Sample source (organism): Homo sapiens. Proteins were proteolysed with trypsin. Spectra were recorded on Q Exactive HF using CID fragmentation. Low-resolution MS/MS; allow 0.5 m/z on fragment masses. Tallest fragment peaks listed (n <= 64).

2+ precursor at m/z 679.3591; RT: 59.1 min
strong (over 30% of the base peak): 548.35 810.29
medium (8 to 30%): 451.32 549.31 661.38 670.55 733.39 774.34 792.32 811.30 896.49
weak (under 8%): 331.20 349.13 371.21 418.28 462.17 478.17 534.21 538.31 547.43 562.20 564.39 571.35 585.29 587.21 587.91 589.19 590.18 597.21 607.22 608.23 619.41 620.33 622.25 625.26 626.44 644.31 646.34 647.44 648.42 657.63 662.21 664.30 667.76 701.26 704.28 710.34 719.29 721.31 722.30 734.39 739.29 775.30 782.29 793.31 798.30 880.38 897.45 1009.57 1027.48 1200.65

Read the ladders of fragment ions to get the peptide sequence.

Neutral mass 1356.704 Da (precursor m/z 679.3591, 2+).

The y-ion series, read from the C-terminus, with a start of 19.018 (water plus a proton):
y1 451.32: +432.30 = K(+304.21)
y2 548.35: +97.03 = P
y3 619.41: +71.06 = A
y(n) 733.39: +113.98 = tentatively N, or G + G
y(n) 896.49: +163.10 = Y
Mass difference, last y ion to MH+: 461.22 = a gap, not read here

The b series is read from the N-terminus and starts from a proton (1.007):
b(n) 462.17: +461.16 = a gap, not read here
b(n) 625.26: +163.09 = Y
b(n) 739.29: +114.03 = tentatively N, or G + G
b(n) 810.29: +71.00 = A
Subtracting water and the last b ion from MH+: 529.41 = a gap consistent with K(+304.21) + P

Putting the steps together: [461.16 Da]Y[114.03 Da]APK[+304.2071]. This is not a full sequence.

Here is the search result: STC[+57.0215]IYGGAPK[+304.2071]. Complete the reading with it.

STC[+57.0215]I accounts for the 461.16 gap (calc. 461.194).
GG accounts for the 114.03 gap (calc. 114.043).
The whole peptide comes to 1356.703 Da, against 1356.704 measured.

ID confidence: 99%
Labelled peaks:
y1 451.32
y2 548.35
y3 619.41
y5 733.39
y6 896.49
b4 462.17
b5 625.26
b7 739.29
b8 810.29
b5-H2O 607.22
b7-H2O 721.31
b8-H2O 792.32
a8 782.29
precursor-H2O 2+ 670.55
y2 iso1 549.31
b5-H2O iso1 608.23
y3 iso1 620.33
b5 iso1 626.44
y5 iso1 734.39
b8 iso1 811.30
y6 iso1 897.45